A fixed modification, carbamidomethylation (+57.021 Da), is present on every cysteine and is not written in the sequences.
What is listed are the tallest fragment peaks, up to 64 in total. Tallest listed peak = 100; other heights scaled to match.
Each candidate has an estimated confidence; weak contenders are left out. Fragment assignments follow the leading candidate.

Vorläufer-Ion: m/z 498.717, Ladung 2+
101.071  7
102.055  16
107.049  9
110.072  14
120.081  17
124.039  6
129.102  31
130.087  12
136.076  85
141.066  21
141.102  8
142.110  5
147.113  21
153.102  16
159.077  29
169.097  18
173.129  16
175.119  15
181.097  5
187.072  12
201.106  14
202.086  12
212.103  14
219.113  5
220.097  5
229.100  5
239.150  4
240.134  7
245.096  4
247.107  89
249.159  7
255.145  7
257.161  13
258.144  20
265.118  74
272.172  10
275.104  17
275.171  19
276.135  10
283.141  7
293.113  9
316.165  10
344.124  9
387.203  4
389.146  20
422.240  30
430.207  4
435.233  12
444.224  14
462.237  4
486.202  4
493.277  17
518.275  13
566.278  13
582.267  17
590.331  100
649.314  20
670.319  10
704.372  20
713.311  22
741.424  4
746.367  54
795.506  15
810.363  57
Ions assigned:
imm(E): 102.055
imm(Y): 136.076
a2: 159.077
y1: 175.119
b2: 187.072
y2-17: 255.145
y2: 272.172
y3: 435.233
y4-64: 518.275
y4: 582.267
y5-64: 649.314
y5: 713.311
y6-64: 746.367
y6: 810.363
Best hit: GEPMM[Oxidation]YPR (0.50); alternatively GEPM[Oxidation]MYPR (0.45)

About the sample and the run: The enzyme used for digestion was trypsin. Data acquired on Orbitrap Fusion. Peaks come from MaxQuant's processed lists, in which most multiply charged fragments are given as 1+.